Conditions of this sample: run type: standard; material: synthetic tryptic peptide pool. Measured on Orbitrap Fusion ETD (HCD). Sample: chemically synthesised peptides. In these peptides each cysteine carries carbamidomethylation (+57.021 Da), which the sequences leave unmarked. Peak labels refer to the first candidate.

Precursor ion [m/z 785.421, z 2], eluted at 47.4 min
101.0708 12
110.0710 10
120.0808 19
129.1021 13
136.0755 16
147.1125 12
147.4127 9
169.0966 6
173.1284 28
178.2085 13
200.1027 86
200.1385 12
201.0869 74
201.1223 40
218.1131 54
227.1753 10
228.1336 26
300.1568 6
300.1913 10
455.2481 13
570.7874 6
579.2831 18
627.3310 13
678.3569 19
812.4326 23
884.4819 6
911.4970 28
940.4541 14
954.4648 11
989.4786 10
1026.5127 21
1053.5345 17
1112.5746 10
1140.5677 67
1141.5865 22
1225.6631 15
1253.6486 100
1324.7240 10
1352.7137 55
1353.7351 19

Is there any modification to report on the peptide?
Nope.

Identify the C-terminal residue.
It is alanine (A).

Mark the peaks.
101.0708 imm(Q); 110.0710 imm(H); 120.0808 imm(F); 173.1284 a2; 200.1027 y2-18; 200.1385 int(NL-28); 201.0869 y2-17; 201.1223 b2; 218.1131 y2; 228.1336 int(NL); 300.1568 y3-17; 300.1913 b3; 570.7874 b10^2; 627.3310 b11^2; 812.4326 b7; 911.4970 b8; 1026.5127 b9; 1112.5746 a10; 1140.5677 b10; 1141.5865 y10; 1225.6631 a11; 1253.6486 b11; 1324.7240 a12; 1352.7137 b12; 1353.7351 b12+i

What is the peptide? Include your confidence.
SLVEFVHVDNLVQA
Assignment confidence: 0.99